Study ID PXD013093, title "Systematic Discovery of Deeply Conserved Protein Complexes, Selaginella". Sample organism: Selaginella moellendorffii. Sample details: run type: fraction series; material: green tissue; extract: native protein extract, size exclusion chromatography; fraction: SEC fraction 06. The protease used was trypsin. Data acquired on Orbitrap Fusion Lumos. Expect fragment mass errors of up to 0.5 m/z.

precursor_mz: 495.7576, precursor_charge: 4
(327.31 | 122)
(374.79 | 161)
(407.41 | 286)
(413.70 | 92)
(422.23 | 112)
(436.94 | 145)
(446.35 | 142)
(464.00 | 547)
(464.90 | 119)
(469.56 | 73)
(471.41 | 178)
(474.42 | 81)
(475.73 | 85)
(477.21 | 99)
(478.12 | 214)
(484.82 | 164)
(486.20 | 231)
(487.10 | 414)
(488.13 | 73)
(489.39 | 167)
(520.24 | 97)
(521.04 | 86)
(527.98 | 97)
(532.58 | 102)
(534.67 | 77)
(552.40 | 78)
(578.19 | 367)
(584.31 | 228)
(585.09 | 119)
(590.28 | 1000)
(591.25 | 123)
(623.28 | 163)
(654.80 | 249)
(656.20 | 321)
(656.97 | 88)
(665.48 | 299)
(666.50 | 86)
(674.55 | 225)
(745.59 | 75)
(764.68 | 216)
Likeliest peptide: LVSHNFQDLIFAPHGER
Estimated confidence: confident
Modified residues: none | Share of listed intensity explained: 35% | Cleavages seen: 5 of 16 | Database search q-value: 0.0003 | Order not shown by the fragments: L1-V2, S3-Q7, F11-R17
Assigned peaks:
ion	m/z
y7 2+	407.41
b7 2+	413.70
y8 2+	464.00
b8 2+	471.41
y9 2+	520.24
b9 2+	527.98
y10 2+	578.19
y15 3+	590.28